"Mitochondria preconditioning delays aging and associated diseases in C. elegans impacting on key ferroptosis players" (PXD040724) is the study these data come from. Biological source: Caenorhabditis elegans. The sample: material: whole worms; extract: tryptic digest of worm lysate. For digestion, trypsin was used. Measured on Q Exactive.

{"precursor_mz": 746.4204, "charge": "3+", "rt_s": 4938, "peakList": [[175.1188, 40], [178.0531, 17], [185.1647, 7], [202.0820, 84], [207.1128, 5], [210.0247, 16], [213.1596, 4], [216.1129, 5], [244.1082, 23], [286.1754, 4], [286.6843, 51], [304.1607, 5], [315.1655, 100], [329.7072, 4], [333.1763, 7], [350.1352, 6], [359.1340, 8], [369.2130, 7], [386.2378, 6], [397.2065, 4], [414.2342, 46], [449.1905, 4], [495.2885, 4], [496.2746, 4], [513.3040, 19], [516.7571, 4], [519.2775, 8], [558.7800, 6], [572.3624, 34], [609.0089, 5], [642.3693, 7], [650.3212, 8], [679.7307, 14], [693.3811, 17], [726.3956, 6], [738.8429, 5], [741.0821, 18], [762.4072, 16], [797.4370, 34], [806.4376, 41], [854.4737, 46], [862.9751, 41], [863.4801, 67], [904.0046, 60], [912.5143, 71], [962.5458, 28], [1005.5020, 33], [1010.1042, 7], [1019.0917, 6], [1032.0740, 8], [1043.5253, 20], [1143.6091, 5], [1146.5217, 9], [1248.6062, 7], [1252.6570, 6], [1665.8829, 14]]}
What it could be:
* SNLVVIAATNRPNSIDGALRR (90%)
Precursor error: -0.3 ppm | Bonds covered: 7 of 20 | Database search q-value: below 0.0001 | Source protein: Transitional endoplasmic reticulum ATPase homolog 1 (cdc-48.1, P54811) | Residues: 345-365 | Neutral mass: 2236.239 Da | Residues the ladder does not order: S1-N2, A7-D16, G17-R20
Peak identities: 175.1188 y1 | 185.1647 internal LV-CO | 202.0820 b2 | 213.1596 internal LV | 286.6843 y5(2+) | 315.1655 b3 | 386.2378 a4 | 397.2065 b4-NH3 | 414.2342 b4 | 495.2885 b5-H2O | 496.2746 b5-NH3 | 513.3040 b5 | 572.3624 y5 | 726.3956 y13-H2O(2+) | 762.4072 y14-NH3(2+) | 797.4370 y15-H2O(2+) | 806.4376 y15(2+) | 854.4737 y16-NH3(2+) | 862.9751 y16(2+) | 863.4801 y16(2+) 13C | 904.0046 y17-NH3(2+) | 912.5143 y17(2+) | 1032.0740 b20(2+) | 1665.8829 b16
Further peaks fit a co-eluting peptide: GWDQGVAQMSVGEK, 2+, precursor 746.35. Ions: 244.1082 b2 | 333.1763 y3 | 359.1340 b3 | 519.2775 y5 | 650.3212 y6 | 1005.5020 y10